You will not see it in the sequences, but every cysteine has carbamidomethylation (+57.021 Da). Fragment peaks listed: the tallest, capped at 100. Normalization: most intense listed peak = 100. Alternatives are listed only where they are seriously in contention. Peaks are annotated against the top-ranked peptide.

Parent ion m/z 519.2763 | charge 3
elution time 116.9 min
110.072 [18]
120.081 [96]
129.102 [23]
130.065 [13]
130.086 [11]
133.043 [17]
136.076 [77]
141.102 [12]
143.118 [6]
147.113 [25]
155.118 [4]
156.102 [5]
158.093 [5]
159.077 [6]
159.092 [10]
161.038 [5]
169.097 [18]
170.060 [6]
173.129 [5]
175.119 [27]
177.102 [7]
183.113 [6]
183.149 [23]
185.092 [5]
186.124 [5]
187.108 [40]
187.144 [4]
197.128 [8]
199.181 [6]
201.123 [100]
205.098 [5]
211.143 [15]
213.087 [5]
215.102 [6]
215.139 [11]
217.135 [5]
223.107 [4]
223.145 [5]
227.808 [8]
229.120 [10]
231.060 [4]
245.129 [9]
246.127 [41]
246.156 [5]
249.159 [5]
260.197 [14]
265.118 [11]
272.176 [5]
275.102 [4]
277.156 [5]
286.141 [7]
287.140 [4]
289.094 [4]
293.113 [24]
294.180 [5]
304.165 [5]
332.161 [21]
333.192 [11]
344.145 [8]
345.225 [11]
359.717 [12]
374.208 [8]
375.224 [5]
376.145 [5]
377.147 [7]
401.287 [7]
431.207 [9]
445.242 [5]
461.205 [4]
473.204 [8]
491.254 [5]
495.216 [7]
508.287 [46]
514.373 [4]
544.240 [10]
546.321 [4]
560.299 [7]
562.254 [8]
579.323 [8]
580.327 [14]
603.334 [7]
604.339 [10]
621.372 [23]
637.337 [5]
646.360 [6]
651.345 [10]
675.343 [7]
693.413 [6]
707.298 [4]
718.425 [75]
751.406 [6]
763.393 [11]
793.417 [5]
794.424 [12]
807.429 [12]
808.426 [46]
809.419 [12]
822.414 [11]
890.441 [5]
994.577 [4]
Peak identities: 175.119 y1, 246.156 y2, 345.225 y3, 508.287 y4, 621.372 y5, 718.425 y6, 359.717 y6++, 994.577 y8, 562.254 b5, 158.093 y1-NH3, 604.339 y5-NH3, 213.087 b2-H2O, 473.204 b4-H2O, 544.240 b5-H2O, 707.298 b6-H2O, 332.161 int(YPA), 374.208 int(YLP), 445.242 int(PAYL), 136.076 imm(Y)
Shortlist:
1. ETYPAYLPLYVAR | almost certain
Elemental formula: C75H110N16O20
Calculated monoisotopic mass: 1554.8082 Da
Error: -0.7 ppm
Share of listed intensity explained: 27%
Cleavages seen: 7 of 12
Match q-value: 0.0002
Protein: Tripeptidyl-peptidase 2 (Tpp2, Q64514)
Location: 1060-1072

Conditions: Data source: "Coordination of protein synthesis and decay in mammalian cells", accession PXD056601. The sample analysed here came from Mus musculus. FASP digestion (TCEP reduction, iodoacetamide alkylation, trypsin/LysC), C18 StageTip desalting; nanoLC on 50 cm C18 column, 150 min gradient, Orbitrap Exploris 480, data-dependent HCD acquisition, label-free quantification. Digested with trypsin. Recorded with HCD fragmentation (instrument: Orbitrap Exploris 480).